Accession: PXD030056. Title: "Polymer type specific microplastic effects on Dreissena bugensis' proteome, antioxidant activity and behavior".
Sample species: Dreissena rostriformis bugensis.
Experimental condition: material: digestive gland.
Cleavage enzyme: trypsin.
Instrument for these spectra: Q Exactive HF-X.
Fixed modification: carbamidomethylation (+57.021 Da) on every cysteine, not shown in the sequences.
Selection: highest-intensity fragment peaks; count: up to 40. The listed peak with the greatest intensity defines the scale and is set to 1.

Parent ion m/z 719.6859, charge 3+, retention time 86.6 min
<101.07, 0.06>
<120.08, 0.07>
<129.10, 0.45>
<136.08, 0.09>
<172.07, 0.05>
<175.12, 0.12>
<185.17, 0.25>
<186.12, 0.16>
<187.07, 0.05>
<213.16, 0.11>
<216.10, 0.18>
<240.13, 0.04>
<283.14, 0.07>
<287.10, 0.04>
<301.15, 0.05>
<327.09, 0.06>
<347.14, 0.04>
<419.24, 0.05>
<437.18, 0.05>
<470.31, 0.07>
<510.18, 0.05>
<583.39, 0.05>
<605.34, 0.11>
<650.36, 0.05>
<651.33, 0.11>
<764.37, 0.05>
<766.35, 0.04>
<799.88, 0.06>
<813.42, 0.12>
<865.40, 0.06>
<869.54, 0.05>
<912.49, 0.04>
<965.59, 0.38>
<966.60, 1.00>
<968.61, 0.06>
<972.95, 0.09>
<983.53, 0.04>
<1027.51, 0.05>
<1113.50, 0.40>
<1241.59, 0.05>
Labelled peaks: 175.12 y1, 419.24 y3, 651.33 y5, 766.35 y6, 1113.50 y9, 1241.59 y10, 764.37 y13²⁺, 799.88 y14²⁺, 865.40 y15²⁺, 972.95 y17²⁺, 213.16 b2, 185.17 a2, 347.14 internal-SQM, 101.07 immonium Q, 120.08 immonium F, 136.08 immonium Y
Top candidate: VLSQMATGQKPSYDMTPFR
Confidence: 99%
Other candidates: none in contention
Formula: C94H149N25O29S2
Monoisotopic mass: 2156.0394 Da
Precursor error: -1.7 ppm
Bond coverage: 10 of 18
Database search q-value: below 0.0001
Protein: FAD dependent oxidoreductase domain-containing protein (DPMN_192578, A0A9D3Y5X5)
Position in protein: 66-84
Observed mass: 2156.036 Da
Order not fixed by the main ion series: V1-L2, S3-Q4, T7-Q9, P11-Y13, M15-T16, P17-F18
Looks chimeric with: GNDGKPWVLPVVR, charge 2, m/z 718.90; its peaks: 172.07 b2, 287.10 b3, 470.31 y4, 583.39 y5, 965.59 y8